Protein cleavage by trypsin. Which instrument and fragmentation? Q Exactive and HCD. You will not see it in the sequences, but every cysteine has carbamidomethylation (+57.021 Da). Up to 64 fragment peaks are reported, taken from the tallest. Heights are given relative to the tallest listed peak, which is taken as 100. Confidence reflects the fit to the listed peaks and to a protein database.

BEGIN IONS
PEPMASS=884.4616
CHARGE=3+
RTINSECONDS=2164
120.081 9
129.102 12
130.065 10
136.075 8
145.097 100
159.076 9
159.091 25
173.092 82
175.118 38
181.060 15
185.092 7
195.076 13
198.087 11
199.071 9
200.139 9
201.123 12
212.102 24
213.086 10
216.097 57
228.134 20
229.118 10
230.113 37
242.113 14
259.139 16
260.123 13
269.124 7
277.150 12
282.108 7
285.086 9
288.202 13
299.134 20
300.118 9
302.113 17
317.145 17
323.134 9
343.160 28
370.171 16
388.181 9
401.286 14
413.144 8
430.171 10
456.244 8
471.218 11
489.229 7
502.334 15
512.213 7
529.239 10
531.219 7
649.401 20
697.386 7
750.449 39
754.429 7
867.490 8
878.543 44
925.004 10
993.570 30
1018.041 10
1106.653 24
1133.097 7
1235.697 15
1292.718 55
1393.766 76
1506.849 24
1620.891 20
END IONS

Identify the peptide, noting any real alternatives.
#1 TASQTQWDLNLTGELDKTFTLLR [99%]

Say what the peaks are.
imm. F = 120.081, a2 = 145.097, AS internal = 159.076, imm. W = 159.091, b2 = 173.092, y1 = 175.118, SQ-H2O internal = 198.087, LN-CO internal = 200.139, DL-CO internal = 201.123, QT-H2O internal = 212.102, SQ internal = 216.097, LN internal = 228.134, DL internal = 229.118, QT internal = 230.113, b3-H2O = 242.113, b3 = 260.123, y2 = 288.202, SQT-H2O internal = 299.134, WD internal = 302.113, SQT internal = 317.145, DLN internal = 343.160, b4-H2O = 370.171, b4 = 388.181, y3 = 401.286, QWD internal = 430.171, DLNL internal = 456.244, b5-H2O = 471.218, b5 = 489.229, y4 = 502.334, WDLN internal = 529.239, TQWD internal = 531.219, y5 = 649.401, y12++ = 697.386, y6 = 750.449, y15++ = 867.490, y7 = 878.543, y16++ = 925.004, y8 = 993.570, y17++ = 1018.041, y9 = 1106.653, y10 = 1235.697, y11 = 1292.718, y12 = 1393.766, y13 = 1506.849, y14 = 1620.891

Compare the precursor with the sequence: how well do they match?
Error in ppm: +1.0 (calculated m/z 884.4607).

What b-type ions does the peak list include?
b2, b3, b4 and b5.

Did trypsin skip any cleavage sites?
Missed cleavages: 1; C-terminal to K17.